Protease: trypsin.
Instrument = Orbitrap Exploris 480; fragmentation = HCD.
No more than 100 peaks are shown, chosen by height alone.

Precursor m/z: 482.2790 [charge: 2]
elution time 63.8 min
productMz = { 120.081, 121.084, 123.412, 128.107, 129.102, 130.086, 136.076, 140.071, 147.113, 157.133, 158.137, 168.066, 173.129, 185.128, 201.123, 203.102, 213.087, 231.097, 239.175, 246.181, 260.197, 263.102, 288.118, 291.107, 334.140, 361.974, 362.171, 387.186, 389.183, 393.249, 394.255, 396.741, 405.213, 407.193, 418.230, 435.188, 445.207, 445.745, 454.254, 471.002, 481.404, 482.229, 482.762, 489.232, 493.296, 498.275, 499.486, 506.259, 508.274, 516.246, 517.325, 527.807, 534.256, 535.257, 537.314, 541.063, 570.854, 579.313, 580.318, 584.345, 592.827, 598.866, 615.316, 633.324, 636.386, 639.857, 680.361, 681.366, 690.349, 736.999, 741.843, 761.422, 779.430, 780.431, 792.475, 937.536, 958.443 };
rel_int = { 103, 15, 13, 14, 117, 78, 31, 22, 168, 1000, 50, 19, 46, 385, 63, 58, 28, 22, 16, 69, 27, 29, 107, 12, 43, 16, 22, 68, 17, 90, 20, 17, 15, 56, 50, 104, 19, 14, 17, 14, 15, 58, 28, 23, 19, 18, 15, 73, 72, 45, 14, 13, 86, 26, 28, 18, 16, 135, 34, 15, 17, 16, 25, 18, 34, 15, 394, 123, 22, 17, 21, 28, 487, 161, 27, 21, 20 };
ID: AIVTADFVK [99%]
Mods: none | Calculated monoisotopic mass: 962.5437 Da | Precursor error: -0.2 ppm | Matched intensity: 76% | Backbone bonds with an ion: 7 of 8 | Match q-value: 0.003 | Specificity: one end was not made by the enzyme | Order not fixed by the main ion series: A1-I2
Interpreted peaks: 120.08: immonium F, 121.08: immonium F isotope, 129.10: y(1)-H2O, 130.09: y(1)-NH3, 147.11: y(1), 157.13: a(2), 158.14: a(2) isotope, 173.13: int VT-CO, 185.13: b(2), 201.12: int VT, 246.18: y(2), 263.10: int DF, 288.12: int TAD, 334.14: int ADF, 362.17: int DFV, 387.19: int VTAD, 393.25: y(3), 394.26: y(3) isotope, 435.19: int TADF, 508.27: y(4), 579.31: y(5), 580.32: y(5) isotope, 680.36: y(6), 681.37: y(6) isotope, 761.42: y(7)-H2O, 779.43: y(7), 780.43: y(7) isotope